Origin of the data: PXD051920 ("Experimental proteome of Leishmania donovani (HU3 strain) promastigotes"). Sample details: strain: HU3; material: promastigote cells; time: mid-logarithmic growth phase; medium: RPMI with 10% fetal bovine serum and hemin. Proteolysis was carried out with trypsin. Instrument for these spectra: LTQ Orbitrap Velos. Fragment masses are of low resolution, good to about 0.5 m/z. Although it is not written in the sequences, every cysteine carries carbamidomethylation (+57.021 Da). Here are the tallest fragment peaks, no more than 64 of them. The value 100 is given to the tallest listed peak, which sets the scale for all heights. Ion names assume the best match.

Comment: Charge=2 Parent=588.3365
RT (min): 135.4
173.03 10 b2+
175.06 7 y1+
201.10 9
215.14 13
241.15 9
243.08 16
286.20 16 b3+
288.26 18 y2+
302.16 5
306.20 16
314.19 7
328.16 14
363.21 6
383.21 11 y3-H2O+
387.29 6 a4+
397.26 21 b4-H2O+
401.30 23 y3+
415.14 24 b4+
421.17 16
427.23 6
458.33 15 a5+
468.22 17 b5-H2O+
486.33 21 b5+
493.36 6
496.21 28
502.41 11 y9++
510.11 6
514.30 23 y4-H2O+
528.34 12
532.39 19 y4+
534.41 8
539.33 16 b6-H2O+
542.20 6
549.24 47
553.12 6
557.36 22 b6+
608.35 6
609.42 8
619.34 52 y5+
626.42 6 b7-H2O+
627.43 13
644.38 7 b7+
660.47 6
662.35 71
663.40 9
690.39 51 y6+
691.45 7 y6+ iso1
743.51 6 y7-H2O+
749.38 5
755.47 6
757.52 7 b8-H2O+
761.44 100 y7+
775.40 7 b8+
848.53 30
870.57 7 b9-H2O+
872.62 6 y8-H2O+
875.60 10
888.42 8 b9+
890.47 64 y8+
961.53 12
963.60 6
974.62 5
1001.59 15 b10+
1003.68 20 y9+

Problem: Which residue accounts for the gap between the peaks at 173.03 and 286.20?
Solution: The difference is 113.17, which corresponds to leucine or isoleucine (L/I), residue mass 113.08.

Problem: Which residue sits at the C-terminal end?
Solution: That is arginine (R).

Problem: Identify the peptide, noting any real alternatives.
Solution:
1. TAIEAASMILR (prob. 90%)

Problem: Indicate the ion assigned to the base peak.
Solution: That's y7+ at m/z 761.44, in other words the last 7 residues (AASMILR), charge 1+.

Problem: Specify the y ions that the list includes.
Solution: y1, y2, y3, y4, y5, y6, y7, y8 and y9.